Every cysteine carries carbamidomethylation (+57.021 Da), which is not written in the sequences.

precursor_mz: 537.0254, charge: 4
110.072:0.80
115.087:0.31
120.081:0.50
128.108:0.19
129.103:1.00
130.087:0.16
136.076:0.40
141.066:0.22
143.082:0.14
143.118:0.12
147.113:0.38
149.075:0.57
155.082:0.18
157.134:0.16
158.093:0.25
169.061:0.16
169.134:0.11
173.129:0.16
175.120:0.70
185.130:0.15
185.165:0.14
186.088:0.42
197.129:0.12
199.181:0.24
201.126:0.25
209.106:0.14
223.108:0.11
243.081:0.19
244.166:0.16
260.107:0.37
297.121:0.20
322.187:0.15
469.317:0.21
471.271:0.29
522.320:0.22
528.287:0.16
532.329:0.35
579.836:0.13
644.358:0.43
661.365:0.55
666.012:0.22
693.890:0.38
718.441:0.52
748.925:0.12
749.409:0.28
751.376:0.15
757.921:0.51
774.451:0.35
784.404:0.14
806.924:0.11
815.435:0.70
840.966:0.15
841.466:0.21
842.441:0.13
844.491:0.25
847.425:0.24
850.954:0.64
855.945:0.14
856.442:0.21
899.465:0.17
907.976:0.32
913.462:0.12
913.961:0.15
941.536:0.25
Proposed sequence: MQANADQVERDILETQKR
ID confidence: almost certain, 99%
Elemental formula: C87H149N29O32S
Precursor error: +3.8 ppm
Explained intensity: 35%
Bonds covered: 11 of 17
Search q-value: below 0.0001
Source protein: Envoplakin (EVPL, Q92817)
Residues: 46-63
Taxon: Homo sapiens
Stretches of unproven order: M1-Q2, R10-I12, E14-K17
Fragment annotation: 158.09 (y1-NH3), 175.12 (y1), 243.08 (b2-NH3), 260.11 (b2), 579.84 (y9++), 644.36 (y10++), 661.37 (y5), 693.89 (y11++), 749.41 (y12-NH3++), 757.92 (y12++), 774.45 (y6), 806.92 (y13-NH3++), 815.44 (y13++), 842.44 (y14-NH3++), 850.95 (y14++), 899.47 (y15-NH3++), 907.98 (y15++)

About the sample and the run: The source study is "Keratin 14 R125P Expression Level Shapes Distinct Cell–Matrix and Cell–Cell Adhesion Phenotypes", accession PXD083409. organism=Homo sapiens. The study asks how the expression level of the dominant keratin 14 R125P mutation, which causes epidermolysis bullosa simplex, reshapes the adhesome and matrisome. Integrin adhesion complexes were isolated from isogenic human keratinocyte lines expressing defined ratios of wild-type and mutant K14 and quantified by label-free spectral-count proteomics. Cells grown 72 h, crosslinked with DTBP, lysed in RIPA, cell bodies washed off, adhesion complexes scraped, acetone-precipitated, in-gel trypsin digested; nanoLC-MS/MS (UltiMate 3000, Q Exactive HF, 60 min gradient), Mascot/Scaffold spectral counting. Conditions of this sample: material: integrin adhesion complexes from keratinocytes; time: 72 h culture; extract: DTBP-crosslinked integrin adhesion complex isolation, in-gel trypsin digestion. Protease used: trypsin. The experiment used Q Exactive HF as its mass spectrometer.